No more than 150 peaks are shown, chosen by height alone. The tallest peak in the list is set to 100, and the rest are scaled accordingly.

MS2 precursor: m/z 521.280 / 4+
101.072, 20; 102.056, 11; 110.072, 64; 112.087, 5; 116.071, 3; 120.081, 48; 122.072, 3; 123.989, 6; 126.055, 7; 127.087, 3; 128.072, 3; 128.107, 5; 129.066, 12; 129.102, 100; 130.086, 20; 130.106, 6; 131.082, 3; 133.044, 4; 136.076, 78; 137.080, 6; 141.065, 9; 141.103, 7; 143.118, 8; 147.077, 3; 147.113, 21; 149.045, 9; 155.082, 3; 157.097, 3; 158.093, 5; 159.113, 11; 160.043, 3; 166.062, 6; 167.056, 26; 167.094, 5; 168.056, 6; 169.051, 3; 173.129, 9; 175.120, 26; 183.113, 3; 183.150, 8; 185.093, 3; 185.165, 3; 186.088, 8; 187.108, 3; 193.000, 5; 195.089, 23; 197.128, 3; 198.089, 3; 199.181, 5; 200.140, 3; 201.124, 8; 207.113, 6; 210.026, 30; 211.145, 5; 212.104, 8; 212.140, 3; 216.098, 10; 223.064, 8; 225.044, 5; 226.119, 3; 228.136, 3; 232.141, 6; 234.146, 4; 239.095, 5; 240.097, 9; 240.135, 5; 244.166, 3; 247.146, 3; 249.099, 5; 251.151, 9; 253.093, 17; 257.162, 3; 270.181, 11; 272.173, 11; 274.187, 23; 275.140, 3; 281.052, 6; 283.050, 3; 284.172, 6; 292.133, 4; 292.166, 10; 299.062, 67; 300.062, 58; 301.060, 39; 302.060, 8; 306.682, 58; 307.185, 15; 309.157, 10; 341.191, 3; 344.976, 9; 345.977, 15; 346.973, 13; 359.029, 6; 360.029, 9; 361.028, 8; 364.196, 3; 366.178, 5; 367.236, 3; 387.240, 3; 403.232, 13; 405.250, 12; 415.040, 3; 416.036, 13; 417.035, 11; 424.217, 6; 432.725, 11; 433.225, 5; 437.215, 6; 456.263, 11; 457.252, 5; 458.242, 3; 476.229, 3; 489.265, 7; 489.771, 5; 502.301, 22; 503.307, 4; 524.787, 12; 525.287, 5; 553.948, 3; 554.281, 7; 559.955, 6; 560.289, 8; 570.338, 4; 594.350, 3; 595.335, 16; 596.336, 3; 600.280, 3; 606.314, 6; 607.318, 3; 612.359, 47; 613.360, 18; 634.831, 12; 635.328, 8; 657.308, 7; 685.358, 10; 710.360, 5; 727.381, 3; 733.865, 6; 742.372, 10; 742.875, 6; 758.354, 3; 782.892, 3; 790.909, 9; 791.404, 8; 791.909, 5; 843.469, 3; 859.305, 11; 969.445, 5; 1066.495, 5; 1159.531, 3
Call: YKLPPNTGYALHDPSRPR (confident, 99%)
Mods: none; Chemical formula: C94H144N28O26; Monoisotopic mass: 2081.0807 Da; Bonds covered: 14 of 17; Source protein: Ciliary microtubule associated protein 1B (CIMAP1B, A8MYP8); Order not fixed by the main ion series: Y1-K2, P14-R16
Annotation:
136.08: Y immonium
110.07: H immonium
306.68: y5(2+)
612.36: y5
175.12: y1
502.30: b4
613.36: y5 13C
595.34: y5-17
307.19: y5(2+) 13C
405.25: b3
524.79: y9(2+)
634.83: y11(2+)
272.17: y2
432.73: y7(2+)
309.16: internal PPN
685.36: y12(2+)
742.37: y13(2+)
292.17: b2
790.91: y14(2+)
635.33: y11(2+) 13C
560.29: y15(3+) 13C
791.40: y14(2+) 13C
489.27: y8(2+)
437.22: internal ALHD
742.88: y13(2+) 13C
606.31: y10(2+)
559.96: y15(3+)
733.87: y13-17(2+)
137.08: Y immonium 13C
424.22: y7-17(2+)
158.09: y1-17
366.18: internal LHD
710.36: y6-17
791.91: y14(2+) 13C2
489.77: y8(2+) 13C
433.23: y7(2+) 13C
112.09: R-17 immonium
525.29: y9(2+) 13C
503.31: b4 13C
387.24: b3-18
275.14: b2-17
596.34: y5-17 13C
594.35: y5-18
727.38: y6
364.20: y6(2+)

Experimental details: The sample derives from Homo sapiens. Sample details: material: ejaculated spermatozoa. For digestion, trypsin was used. Fragmentation method: HCD.